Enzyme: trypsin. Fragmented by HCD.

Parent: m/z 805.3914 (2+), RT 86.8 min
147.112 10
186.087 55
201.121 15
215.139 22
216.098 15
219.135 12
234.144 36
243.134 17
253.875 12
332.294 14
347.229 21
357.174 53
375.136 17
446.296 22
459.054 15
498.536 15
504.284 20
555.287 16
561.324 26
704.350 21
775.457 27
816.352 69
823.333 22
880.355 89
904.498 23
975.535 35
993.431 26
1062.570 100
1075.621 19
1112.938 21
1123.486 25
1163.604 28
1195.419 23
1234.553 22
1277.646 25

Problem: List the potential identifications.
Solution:
* GQM(+15.99)NTSAETIDVLSK	0.99

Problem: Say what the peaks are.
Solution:
y1 147.112
b2 186.087
internal TI 215.139
internal NT 216.098
y2 234.144
y3 347.229
y4 446.296
y5 561.324
y7 775.457
y8 904.498
y9 975.535
y10 1062.570
y11 1163.604
y12 1277.646